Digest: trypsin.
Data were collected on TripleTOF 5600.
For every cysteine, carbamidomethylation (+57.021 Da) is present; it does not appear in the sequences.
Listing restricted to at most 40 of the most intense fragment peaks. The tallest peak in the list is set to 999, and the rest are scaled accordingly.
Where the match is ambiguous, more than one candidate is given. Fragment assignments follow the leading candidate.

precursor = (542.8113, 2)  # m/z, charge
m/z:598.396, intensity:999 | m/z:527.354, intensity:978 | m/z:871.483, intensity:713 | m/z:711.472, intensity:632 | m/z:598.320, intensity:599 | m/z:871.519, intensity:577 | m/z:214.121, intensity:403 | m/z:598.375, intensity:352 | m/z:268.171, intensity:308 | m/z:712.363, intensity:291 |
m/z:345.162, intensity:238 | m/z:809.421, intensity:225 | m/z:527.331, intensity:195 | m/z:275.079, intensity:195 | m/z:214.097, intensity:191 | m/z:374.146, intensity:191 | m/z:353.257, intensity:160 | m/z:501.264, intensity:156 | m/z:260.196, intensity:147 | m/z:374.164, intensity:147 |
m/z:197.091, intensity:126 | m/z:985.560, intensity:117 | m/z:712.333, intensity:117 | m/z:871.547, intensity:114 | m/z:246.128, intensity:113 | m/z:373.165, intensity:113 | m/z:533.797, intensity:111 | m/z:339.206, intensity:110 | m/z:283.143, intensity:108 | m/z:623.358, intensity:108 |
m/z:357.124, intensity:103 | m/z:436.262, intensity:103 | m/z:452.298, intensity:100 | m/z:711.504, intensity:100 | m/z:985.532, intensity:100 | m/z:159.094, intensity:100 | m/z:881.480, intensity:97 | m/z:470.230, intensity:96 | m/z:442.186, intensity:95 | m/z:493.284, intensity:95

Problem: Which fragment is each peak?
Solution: {"y6": 598.40, "y5": 527.35, "y7": 711.47, "y8": 871.52, "b2": 214.12, "int. CLA": 345.16, "b3": 374.15, "y2": 260.20, "b2-17": 197.09, "y9": 985.56, "b7": 712.33, "parent-18^2+": 533.80, "int. LAPG": 339.21, "b3-17": 357.12, "y8^2+": 436.26, "y9^2+": 493.28}

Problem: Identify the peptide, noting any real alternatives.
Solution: VNCLAPGLIK [0.99]

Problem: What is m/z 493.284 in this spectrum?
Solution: The annotation at m/z 493.284 is y9^2+, which stands for the last 9 residues (NCLAPGLIK), charge 2+.

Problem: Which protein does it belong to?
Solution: Putative dehydrogenase/reductase SDR family member 4-like 1 (DHRS4L1, P0CG22), residues 210 to 219 (other genes whose proteins hold it: 1).